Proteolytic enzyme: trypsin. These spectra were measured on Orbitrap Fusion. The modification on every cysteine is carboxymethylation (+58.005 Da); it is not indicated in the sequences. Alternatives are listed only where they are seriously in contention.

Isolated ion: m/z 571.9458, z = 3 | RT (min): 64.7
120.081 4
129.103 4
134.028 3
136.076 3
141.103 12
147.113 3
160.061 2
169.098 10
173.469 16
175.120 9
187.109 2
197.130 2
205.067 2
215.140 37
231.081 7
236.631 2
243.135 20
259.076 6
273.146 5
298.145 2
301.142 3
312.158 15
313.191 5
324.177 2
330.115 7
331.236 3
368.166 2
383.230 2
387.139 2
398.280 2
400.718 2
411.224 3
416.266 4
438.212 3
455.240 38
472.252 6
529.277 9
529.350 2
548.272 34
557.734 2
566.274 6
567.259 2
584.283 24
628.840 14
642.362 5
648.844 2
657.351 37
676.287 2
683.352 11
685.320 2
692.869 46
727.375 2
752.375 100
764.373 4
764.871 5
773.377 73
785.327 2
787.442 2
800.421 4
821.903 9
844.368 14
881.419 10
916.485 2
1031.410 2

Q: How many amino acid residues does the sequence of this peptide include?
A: Length: 16 residues.

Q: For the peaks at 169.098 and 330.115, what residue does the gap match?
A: A gap of 161.017 fits cysteine (C) with carboxymethylation, residue mass 161.015.

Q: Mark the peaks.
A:
- y1 +R, 175.120
- y4 +AAV, 416.266
- y5 +L, 529.350
- y7 +EE, 787.442
- y8 +E, 916.485
- y11++ +PSR, 628.840
- y12++ +G, 657.351
- y13++ +A, 692.869
- y14++ +C, 773.377
- y15++ +P, 821.903
- y15+++, 548.272
- b2 +AP, 169.098
- b3 +C, 330.115
- b13++, 685.320
- y12-NH3++, 648.844
- y14-H2O++, 764.373
- y14-NH3++, 764.871
- a2, 141.103
- parent-NH3+++, 566.274
- int. PCAG, 387.139

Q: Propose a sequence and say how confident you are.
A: APCAGPSREEELAAVR
Confidence: 99%